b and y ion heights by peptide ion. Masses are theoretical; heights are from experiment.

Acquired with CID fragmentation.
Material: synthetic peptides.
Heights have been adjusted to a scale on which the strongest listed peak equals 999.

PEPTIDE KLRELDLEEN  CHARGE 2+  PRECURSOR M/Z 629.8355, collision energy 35
242.186 (rel. int. 27) <b2+>
262.103 (rel. int. 60) <y2+>
320.711 (rel. int. 4) <b5++>
378.224 (rel. int. 12) <b6++>
391.146 (rel. int. 20) <y3+>
398.287 (rel. int. 45) <b3+>
434.766 (rel. int. 67) <b7++>
499.287 (rel. int. 350) <b8++>
504.230 (rel. int. 89) <y4+>
509.246 (rel. int. 18) <y8++>
527.330 (rel. int. 73) <b4+>
563.809 (rel. int. 999) <b9++>
619.257 (rel. int. 22) <y5+>
640.414 (rel. int. 93) <b5+>
732.341 (rel. int. 14) <y6+>
755.441 (rel. int. 433) <b6+>
861.384 (rel. int. 12) <y7+>
868.525 (rel. int. 267) <b7+>
997.568 (rel. int. 425) <b8+>
1017.485 (rel. int. 55) <y8+>
1126.610 (rel. int. 110) <b9+>
1130.569 (rel. int. 82) <y9+>

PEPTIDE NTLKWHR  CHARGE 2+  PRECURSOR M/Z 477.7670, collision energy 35
175.119 (rel. int. 314) <y1+>
216.098 (rel. int. 197) <b2+>
229.142 (rel. int. 5) <b4++>
312.178 (rel. int. 265) <y2+>
313.680 (rel. int. 96) <y4++>
322.182 (rel. int. 26) <b5++>
329.182 (rel. int. 249) <b3+>
370.222 (rel. int. 314) <y5++>
420.746 (rel. int. 471) <y6++>
457.277 (rel. int. 64) <b4+>
498.257 (rel. int. 999) <y3+>
626.352 (rel. int. 801) <y4+>
643.356 (rel. int. 105) <b5+>
739.436 (rel. int. 361) <y5+>
780.415 (rel. int. 280) <b6+>
840.484 (rel. int. 22) <y6+>

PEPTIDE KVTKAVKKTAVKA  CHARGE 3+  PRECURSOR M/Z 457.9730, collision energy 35
218.150 (rel. int. 51) <y2+>
228.171 (rel. int. 29) <b2+>
264.679 (rel. int. 17) <b5++>
309.203 (rel. int. 91) <y6++>
373.250 (rel. int. 54) <y7++>
378.261 (rel. int. 182) <b7++>
388.255 (rel. int. 52) <y4+>
422.784 (rel. int. 999) <y8++>
458.303 (rel. int. 25) <y9++>
489.303 (rel. int. 158) <y5+>
522.350 (rel. int. 123) <y10++>
528.350 (rel. int. 163) <b5+>
572.874 (rel. int. 275) <y11++>
577.885 (rel. int. 339) <b11++>
617.398 (rel. int. 72) <y6+>
622.408 (rel. int. 961) <y12++>
627.419 (rel. int. 81) <b6+>
641.932 (rel. int. 11) <b12++>
745.493 (rel. int. 46) <y7+>
755.514 (rel. int. 15) <b7+>
1055.693 (rel. int. 17) <b10+>

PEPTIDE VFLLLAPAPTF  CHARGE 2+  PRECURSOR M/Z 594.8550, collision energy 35
247.144 (rel. int. 13) <b2+>
267.134 (rel. int. 27) <y2+>
360.228 (rel. int. 22) <b3+>
364.187 (rel. int. 147) <y3+>
435.224 (rel. int. 31) <y4+>
473.312 (rel. int. 93) <b4+>
532.277 (rel. int. 322) <y5+>
586.396 (rel. int. 999) <b5+>
603.314 (rel. int. 854) <y6+>
657.433 (rel. int. 392) <b6+>
716.398 (rel. int. 53) <y7+>
754.486 (rel. int. 13) <b7+>
825.523 (rel. int. 121) <b8+>
829.482 (rel. int. 21) <y8+>
922.576 (rel. int. 8) <b9+>
942.566 (rel. int. 6) <y9+>
1023.624 (rel. int. 52) <b10+>
1089.634 (rel. int. 2) <y10+>

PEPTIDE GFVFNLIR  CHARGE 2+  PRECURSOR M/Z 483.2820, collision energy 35
175.119 (rel. int. 110) <y1+>
205.097 (rel. int. 245) <b2+>
288.203 (rel. int. 240) <y2+>
304.166 (rel. int. 319) <b3+>
331.703 (rel. int. 9) <y5++>
381.237 (rel. int. 402) <y6++>
401.287 (rel. int. 89) <y3+>
451.234 (rel. int. 121) <b4+>
454.771 (rel. int. 36) <y7++>
515.330 (rel. int. 236) <y4+>
565.277 (rel. int. 45) <b5+>
662.398 (rel. int. 999) <y5+>
678.361 (rel. int. 141) <b6+>
761.467 (rel. int. 565) <y6+>
791.445 (rel. int. 115) <b7+>

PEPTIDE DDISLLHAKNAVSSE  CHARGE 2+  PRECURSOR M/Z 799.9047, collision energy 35
231.061 (rel. int. 10) <b2+>
235.092 (rel. int. 33) <y2+>
322.124 (rel. int. 150) <y3+>
344.145 (rel. int. 81) <b3+>
403.206 (rel. int. 25) <y8++>
421.193 (rel. int. 58) <y4+>
431.177 (rel. int. 108) <b4+>
433.224 (rel. int. 12) <b8++>
471.736 (rel. int. 50) <y9++>
492.230 (rel. int. 35) <y5+>
497.272 (rel. int. 21) <b9++>
528.278 (rel. int. 27) <y10++>
544.261 (rel. int. 144) <b5+>
554.293 (rel. int. 66) <b10++>
584.820 (rel. int. 43) <y11++>
589.812 (rel. int. 188) <b11++>
606.273 (rel. int. 64) <y6+>
628.336 (rel. int. 167) <y12++>
639.346 (rel. int. 407) <b12++>
657.345 (rel. int. 199) <b6+>
682.862 (rel. int. 272) <b13++>
684.878 (rel. int. 728) <y13++>
726.378 (rel. int. 332) <b14++>
734.368 (rel. int. 482) <y7+>
742.391 (rel. int. 311) <y14++>
794.404 (rel. int. 8) <b7+>
805.405 (rel. int. 136) <y8+>
865.441 (rel. int. 408) <b8+>
942.464 (rel. int. 999) <y9+>
993.536 (rel. int. 268) <b9+>
1055.548 (rel. int. 387) <y10+>
1107.579 (rel. int. 68) <b10+>
1168.632 (rel. int. 83) <y11+>
1178.616 (rel. int. 298) <b11+>
1255.664 (rel. int. 103) <y12+>
1277.685 (rel. int. 860) <b12+>
1364.717 (rel. int. 61) <b13+>
1368.748 (rel. int. 1) <y13+>
1451.749 (rel. int. 31) <b14+>

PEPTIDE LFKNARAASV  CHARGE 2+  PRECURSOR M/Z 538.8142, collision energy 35
205.118 (rel. int. 48) <y2+>
252.150 (rel. int. 3) <y5++>
261.160 (rel. int. 95) <b2+>
276.155 (rel. int. 54) <y3+>
347.193 (rel. int. 8) <y4+>
365.722 (rel. int. 12) <b6++>
389.255 (rel. int. 28) <b3+>
401.240 (rel. int. 51) <b7++>
408.738 (rel. int. 809) <y8++>
436.759 (rel. int. 136) <b8++>
480.275 (rel. int. 235) <b9++>
482.272 (rel. int. 322) <y9++>
503.294 (rel. int. 230) <y5+>
503.298 (rel. int. 230) <b4+>
574.331 (rel. int. 283) <y6+>
574.335 (rel. int. 283) <b5+>
688.374 (rel. int. 999) <y7+>
730.436 (rel. int. 70) <b6+>
801.473 (rel. int. 38) <b7+>
816.469 (rel. int. 435) <y8+>
872.510 (rel. int. 93) <b8+>
959.542 (rel. int. 12) <b9+>
963.537 (rel. int. 25) <y9+>

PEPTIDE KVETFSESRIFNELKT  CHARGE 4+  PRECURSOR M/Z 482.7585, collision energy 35
179.110 (rel. int. 1) <b3++>
181.126 (rel. int. 4) <y3++>
228.171 (rel. int. 9) <b2+>
229.634 (rel. int. 31) <b4++>
248.160 (rel. int. 16) <y2+>
302.669 (rel. int. 17) <y5++>
303.168 (rel. int. 56) <b5++>
346.684 (rel. int. 162) <b6++>
355.517 (rel. int. 26) <b9+++>
357.213 (rel. int. 36) <b3+>
361.245 (rel. int. 100) <y3+>
376.203 (rel. int. 25) <y6++>
393.212 (rel. int. 26) <b10+++>
411.206 (rel. int. 54) <b7++>
412.891 (rel. int. 62) <y10+++>
432.745 (rel. int. 41) <y7++>
442.235 (rel. int. 828) <b11+++>
454.722 (rel. int. 32) <b8++>
458.261 (rel. int. 234) <b4+>
490.287 (rel. int. 50) <y4+>
510.795 (rel. int. 52) <y8++>
523.263 (rel. int. 109) <b13+++>
532.772 (rel. int. 30) <b9++>
554.311 (rel. int. 282) <y9++>
560.958 (rel. int. 15) <b14+++>
567.621 (rel. int. 18) <y14+++>
589.314 (rel. int. 183) <b10++>
600.644 (rel. int. 25) <y15+++>
603.656 (rel. int. 58) <b15+++>
604.330 (rel. int. 118) <y5+>
605.329 (rel. int. 362) <b5+>
618.833 (rel. int. 532) <y10++>
662.349 (rel. int. 999) <y11++>
662.848 (rel. int. 999) <b11++>
692.361 (rel. int. 40) <b6+>
719.870 (rel. int. 24) <b12++>
735.883 (rel. int. 7) <y12++>
751.398 (rel. int. 16) <y6+>
784.391 (rel. int. 21) <b13++>
786.407 (rel. int. 4) <y13++>
821.404 (rel. int. 7) <b7+>
840.933 (rel. int. 27) <b14++>
864.483 (rel. int. 2) <y7+>
900.462 (rel. int. 1) <y15++>
904.981 (rel. int. 1) <b15++>
908.436 (rel. int. 1) <b8+>
1020.584 (rel. int. 1) <y8+>
1324.690 (rel. int. 1) <b11+>
1438.733 (rel. int. 1) <b12+>

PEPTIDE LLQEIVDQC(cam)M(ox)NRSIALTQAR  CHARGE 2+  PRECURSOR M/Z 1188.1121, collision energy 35
355.234 (rel. int. 7) <b3+>
475.262 (rel. int. 31) <y4+>
484.277 (rel. int. 15) <b4+>
565.325 (rel. int. 8) <y10++>
588.346 (rel. int. 29) <y5+>
597.361 (rel. int. 44) <b5+>
659.383 (rel. int. 59) <y6+>
696.429 (rel. int. 29) <b6+>
718.858 (rel. int. 23) <y12++>
772.468 (rel. int. 43) <y7+>
782.888 (rel. int. 999) <y13++>
802.382 (rel. int. 6) <b13++>
811.456 (rel. int. 45) <b7+>
840.401 (rel. int. 35) <y14++>
858.924 (rel. int. 7) <b14++>
859.500 (rel. int. 92) <y8+>
889.935 (rel. int. 18) <y15++>
894.443 (rel. int. 25) <b15++>
939.515 (rel. int. 23) <b8+>
946.477 (rel. int. 82) <y16++>
1001.508 (rel. int. 15) <b17++>
1010.999 (rel. int. 19) <y17++>
1015.601 (rel. int. 21) <y9+>
1065.538 (rel. int. 42) <b18++>
1075.028 (rel. int. 26) <y18++>
1099.545 (rel. int. 34) <b9+>
1131.570 (rel. int. 22) <y19++>
1276.679 (rel. int. 3) <y11+>
1360.624 (rel. int. 12) <b11+>
1516.725 (rel. int. 14) <b12+>
1564.768 (rel. int. 23) <y13+>
1603.757 (rel. int. 7) <b13+>
1679.795 (rel. int. 4) <y14+>
1716.841 (rel. int. 22) <b14+>
1787.878 (rel. int. 9) <b15+>
1900.962 (rel. int. 32) <b16+>

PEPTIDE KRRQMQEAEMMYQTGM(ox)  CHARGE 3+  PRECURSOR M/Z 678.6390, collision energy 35
221.156 (rel. int. 4) <b3++>
223.075 (rel. int. 58) <y2+>
324.122 (rel. int. 89) <y3+>
414.735 (rel. int. 1) <b6++>
441.304 (rel. int. 9) <b3+>
452.181 (rel. int. 41) <y4+>
479.256 (rel. int. 63) <b7++>
514.775 (rel. int. 8) <b8++>
569.363 (rel. int. 40) <b4+>
579.296 (rel. int. 161) <b9++>
615.244 (rel. int. 74) <y5+>
644.816 (rel. int. 124) <b10++>
710.336 (rel. int. 169) <b11++>
746.285 (rel. int. 27) <y6+>
791.868 (rel. int. 382) <b12++>
828.462 (rel. int. 11) <b6+>
855.897 (rel. int. 999) <b13++>
877.325 (rel. int. 38) <y7+>
906.421 (rel. int. 312) <b14++>
934.932 (rel. int. 742) <b15++>
953.407 (rel. int. 36) <y15++>
957.505 (rel. int. 11) <b7+>
1028.542 (rel. int. 13) <b8+>
1077.405 (rel. int. 6) <y9+>
1206.448 (rel. int. 3) <y10+>

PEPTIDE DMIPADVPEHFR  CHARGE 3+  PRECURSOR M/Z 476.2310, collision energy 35
175.119 (rel. int. 7) <y1+>
230.127 (rel. int. 6) <y3++>
247.075 (rel. int. 224) <b2+>
322.187 (rel. int. 4) <y2+>
343.174 (rel. int. 11) <y5++>
360.159 (rel. int. 221) <b3+>
392.709 (rel. int. 54) <y6++>
450.222 (rel. int. 12) <y7++>
457.212 (rel. int. 9) <b4+>
459.246 (rel. int. 59) <y3+>
485.741 (rel. int. 7) <y8++>
528.249 (rel. int. 3) <b5+>
534.267 (rel. int. 999) <y9++>
553.253 (rel. int. 4) <b10++>
588.289 (rel. int. 2) <y4+>
590.809 (rel. int. 450) <y10++>
626.787 (rel. int. 8) <b11++>
643.276 (rel. int. 12) <b6+>
656.329 (rel. int. 2) <y11++>
685.342 (rel. int. 12) <y5+>
742.344 (rel. int. 2) <b7+>
784.410 (rel. int. 3) <y6+>
839.397 (rel. int. 4) <b8+>
899.437 (rel. int. 1) <y7+>
968.439 (rel. int. 1) <b9+>

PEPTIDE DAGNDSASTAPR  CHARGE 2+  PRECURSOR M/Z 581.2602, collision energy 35
175.119 (rel. int. 127) <y1+>
187.071 (rel. int. 89) <b2+>
244.093 (rel. int. 174) <b3+>
272.172 (rel. int. 830) <y2+>
343.209 (rel. int. 546) <y3+>
345.182 (rel. int. 48) <y7++>
358.136 (rel. int. 129) <b4+>
402.696 (rel. int. 95) <y8++>
444.257 (rel. int. 300) <y4+>
459.717 (rel. int. 155) <y9++>
473.163 (rel. int. 210) <b5+>
488.228 (rel. int. 618) <y10++>
523.747 (rel. int. 199) <y11++>
531.289 (rel. int. 999) <y5+>
560.195 (rel. int. 185) <b6+>
602.326 (rel. int. 336) <y6+>
631.232 (rel. int. 199) <b7+>
689.358 (rel. int. 509) <y7+>
718.264 (rel. int. 103) <b8+>
804.385 (rel. int. 451) <y8+>
819.312 (rel. int. 125) <b9+>
890.349 (rel. int. 316) <b10+>
918.428 (rel. int. 417) <y9+>
975.449 (rel. int. 63) <y10+>
987.401 (rel. int. 97) <b11+>

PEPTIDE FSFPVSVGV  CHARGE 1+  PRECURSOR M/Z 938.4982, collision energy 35
274.176 (rel. int. 1) <y3+>
361.208 (rel. int. 20) <y4+>
382.176 (rel. int. 5) <b3+>
460.277 (rel. int. 8) <y5+>
479.229 (rel. int. 14) <b4+>
557.329 (rel. int. 999) <y6+>
578.297 (rel. int. 158) <b5+>
665.329 (rel. int. 105) <b6+>
704.398 (rel. int. 358) <y7+>
764.398 (rel. int. 728) <b7+>
791.430 (rel. int. 8) <y8+>
821.419 (rel. int. 229) <b8+>

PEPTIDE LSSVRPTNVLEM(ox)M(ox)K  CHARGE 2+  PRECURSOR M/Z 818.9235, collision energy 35
288.155 (rel. int. 4) <b3+>
294.148 (rel. int. 80) <y2+>
371.216 (rel. int. 20) <b7++>
387.224 (rel. int. 61) <b4+>
428.238 (rel. int. 76) <b8++>
441.184 (rel. int. 316) <y3+>
448.714 (rel. int. 23) <y7++>
477.772 (rel. int. 106) <b9++>
499.238 (rel. int. 40) <y8++>
534.314 (rel. int. 38) <b10++>
543.325 (rel. int. 431) <b5+>
570.226 (rel. int. 226) <y4+>
625.815 (rel. int. 112) <y10++>
640.378 (rel. int. 163) <b6+>
672.353 (rel. int. 596) <b12++>
675.349 (rel. int. 91) <y11++>
683.310 (rel. int. 223) <y5+>
718.865 (rel. int. 196) <y12++>
741.425 (rel. int. 126) <b7+>
745.871 (rel. int. 283) <b13++>
762.381 (rel. int. 360) <y13++>
782.379 (rel. int. 317) <y6+>
855.468 (rel. int. 92) <b8+>
896.422 (rel. int. 61) <y7+>
954.537 (rel. int. 382) <b9+>
997.469 (rel. int. 23) <y8+>
1067.621 (rel. int. 652) <b10+>
1094.522 (rel. int. 211) <y9+>
1196.663 (rel. int. 999) <b11+>
1250.623 (rel. int. 26) <y10+>
1343.699 (rel. int. 240) <b12+>
1349.692 (rel. int. 11) <y11+>
1490.734 (rel. int. 82) <b13+>
1523.756 (rel. int. 5) <y13+>